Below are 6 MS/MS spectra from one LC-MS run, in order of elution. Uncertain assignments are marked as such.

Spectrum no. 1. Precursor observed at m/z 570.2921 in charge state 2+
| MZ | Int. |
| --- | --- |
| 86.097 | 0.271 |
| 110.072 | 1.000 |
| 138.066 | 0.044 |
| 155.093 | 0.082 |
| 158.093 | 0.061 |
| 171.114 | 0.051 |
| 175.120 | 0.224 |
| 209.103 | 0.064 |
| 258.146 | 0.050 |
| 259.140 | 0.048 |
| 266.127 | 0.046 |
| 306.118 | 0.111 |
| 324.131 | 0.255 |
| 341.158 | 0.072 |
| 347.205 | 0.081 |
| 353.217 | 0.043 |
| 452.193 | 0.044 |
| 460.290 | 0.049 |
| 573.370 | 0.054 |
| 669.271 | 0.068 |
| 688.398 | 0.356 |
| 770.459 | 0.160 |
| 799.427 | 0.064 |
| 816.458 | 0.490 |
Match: unidentified

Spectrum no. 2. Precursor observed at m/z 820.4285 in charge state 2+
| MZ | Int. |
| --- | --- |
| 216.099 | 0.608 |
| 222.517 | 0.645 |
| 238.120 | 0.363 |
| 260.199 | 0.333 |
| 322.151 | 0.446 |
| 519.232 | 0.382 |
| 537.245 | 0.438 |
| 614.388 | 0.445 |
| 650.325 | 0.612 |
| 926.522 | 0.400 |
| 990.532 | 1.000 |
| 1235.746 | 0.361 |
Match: TNPSHIAASM(+15.99)PGTVIK [90%]
Modified residues: oxidation on M10; Chemical formula: C70H118N20O23S; Explained intensity: 71%; Cleavages seen: 5 of 15; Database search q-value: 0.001
Labelled peaks: y10 990.532, b6 650.325, b2 216.099, int. PSH 322.151, y6 614.388, b5 537.245, b5-H2O 519.232, y2 260.199

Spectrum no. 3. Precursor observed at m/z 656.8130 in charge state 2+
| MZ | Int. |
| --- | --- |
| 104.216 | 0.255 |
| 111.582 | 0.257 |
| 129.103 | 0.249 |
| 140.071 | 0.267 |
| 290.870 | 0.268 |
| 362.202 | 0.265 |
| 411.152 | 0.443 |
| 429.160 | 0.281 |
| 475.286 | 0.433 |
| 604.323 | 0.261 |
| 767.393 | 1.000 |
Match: ETDTVYEIGTGK [90%]
Modified residues: none; Chemical formula: C56H89N13O23; Explained intensity: 63%; Cleavages seen: 4 of 11; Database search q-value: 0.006
Labelled peaks: y7 767.393, y5 475.286, b4-H2O 429.160, y4 362.202, y6 604.323, y1-H2O 129.103

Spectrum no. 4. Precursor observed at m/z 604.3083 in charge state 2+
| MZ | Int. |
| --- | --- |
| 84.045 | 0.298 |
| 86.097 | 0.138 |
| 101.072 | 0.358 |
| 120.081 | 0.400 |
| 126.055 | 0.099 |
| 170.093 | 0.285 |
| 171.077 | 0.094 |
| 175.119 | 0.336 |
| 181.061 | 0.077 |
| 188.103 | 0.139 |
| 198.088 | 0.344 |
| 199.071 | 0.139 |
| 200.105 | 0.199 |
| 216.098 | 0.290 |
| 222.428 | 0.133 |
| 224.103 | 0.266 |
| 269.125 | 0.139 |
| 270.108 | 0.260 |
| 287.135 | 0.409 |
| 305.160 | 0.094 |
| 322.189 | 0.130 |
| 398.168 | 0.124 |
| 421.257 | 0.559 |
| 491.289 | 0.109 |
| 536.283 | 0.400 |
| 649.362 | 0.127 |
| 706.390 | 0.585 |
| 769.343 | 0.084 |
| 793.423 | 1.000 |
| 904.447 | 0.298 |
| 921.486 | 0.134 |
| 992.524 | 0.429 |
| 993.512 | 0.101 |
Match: QSAQSGIDVFR [99%]
Modified residues: none; Chemical formula: C51H82N16O18; Explained intensity: 86%; Cleavages seen: 9 of 10; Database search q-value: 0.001
Labelled peaks: y7 793.423, y6 706.390, y3 421.257, y9 992.524, b3 287.135, F immonium 120.081, y4 536.283, a1 101.072, b2-H2O 198.088, y1 175.119, y8-NH3 904.447, Q-NH3 immonium 84.045, b2 216.098, b3-NH3 270.108, int. AQ 200.105, a2 188.103, b3-H2O 269.125, b2-NH3 199.071, L/I immonium 86.097, y8 921.486, y2 322.189, y5 649.362, b4-NH3 398.168, y2-NH3 305.160, b8-H2O 769.343

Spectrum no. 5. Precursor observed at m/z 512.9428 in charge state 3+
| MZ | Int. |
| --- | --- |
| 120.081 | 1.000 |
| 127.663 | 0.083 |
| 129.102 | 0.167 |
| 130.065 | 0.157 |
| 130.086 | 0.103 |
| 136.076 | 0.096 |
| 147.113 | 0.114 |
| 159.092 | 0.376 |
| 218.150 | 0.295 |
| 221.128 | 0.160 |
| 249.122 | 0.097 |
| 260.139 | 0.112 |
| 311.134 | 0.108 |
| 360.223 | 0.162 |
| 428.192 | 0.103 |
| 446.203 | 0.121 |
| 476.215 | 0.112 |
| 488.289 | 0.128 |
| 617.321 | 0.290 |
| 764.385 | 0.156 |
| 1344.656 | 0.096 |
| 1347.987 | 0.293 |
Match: LSTWALTFEQAAAK [90%]
Modified residues: none; Chemical formula: C71H109N17O21; Explained intensity: 76%; Cleavages seen: 6 of 13; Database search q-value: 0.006
Labelled peaks: F immonium 120.081, W immonium 159.092, y2 218.150, y6 617.321, y1-H2O 129.102, y4 360.223, int. TF-CO 221.128, y7 764.385, y5 488.289, int. STWA 446.203, y1 147.113, int. FEQA 476.215, y1-NH3 130.086, int. TF 249.122

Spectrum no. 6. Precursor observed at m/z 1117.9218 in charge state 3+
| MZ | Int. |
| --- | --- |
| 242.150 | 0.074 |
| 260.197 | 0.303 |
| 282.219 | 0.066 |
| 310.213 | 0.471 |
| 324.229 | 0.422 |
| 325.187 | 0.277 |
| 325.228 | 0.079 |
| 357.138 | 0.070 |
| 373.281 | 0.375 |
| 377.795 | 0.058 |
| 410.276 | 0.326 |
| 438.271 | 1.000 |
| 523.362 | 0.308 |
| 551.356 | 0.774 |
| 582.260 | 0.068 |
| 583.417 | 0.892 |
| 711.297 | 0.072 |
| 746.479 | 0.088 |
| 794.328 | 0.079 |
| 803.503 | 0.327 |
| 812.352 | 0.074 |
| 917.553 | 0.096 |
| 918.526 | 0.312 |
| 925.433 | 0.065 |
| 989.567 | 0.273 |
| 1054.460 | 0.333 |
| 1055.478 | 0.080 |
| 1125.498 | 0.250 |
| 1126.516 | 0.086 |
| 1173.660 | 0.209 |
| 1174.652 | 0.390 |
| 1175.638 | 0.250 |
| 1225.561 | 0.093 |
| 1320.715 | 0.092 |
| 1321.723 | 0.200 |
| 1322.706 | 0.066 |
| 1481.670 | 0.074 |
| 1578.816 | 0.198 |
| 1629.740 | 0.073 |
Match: AGIPVIPGSDGPAETLEAVEQFGQANGYPIIIK [90%]
Modified residues: none; Chemical formula: C152H239N37O48; Explained intensity: 61%; Cleavages seen: 10 of 32; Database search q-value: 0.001
Labelled peaks: b5 438.271, y5 583.417, b6 551.356, int. IPV 310.213, int. PII 324.229, y3 373.281, y7 803.503, a5 410.276, a6 523.362, y2 260.197, y11 1173.660, y8 917.553, y6 746.479, b3 242.150, int. PGSD 357.138

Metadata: Derived from Bacillus subtilis subsp. subtilis str. 168. The study sought binding partners of the c-di-AMP receptor protein DarB in Bacillus subtilis. His-tagged DarB immobilised on a Ni-NTA column was incubated with B. subtilis crude extract, with an empty vector column as control. In vivo, Strep-tagged DarB or an empty vector was enriched from cells grown at low or high potassium, and co-eluting proteins were identified by LC-MS/MS of gel bands. Proteolysis: trypsin. The spectra were recorded with HCD fragmentation.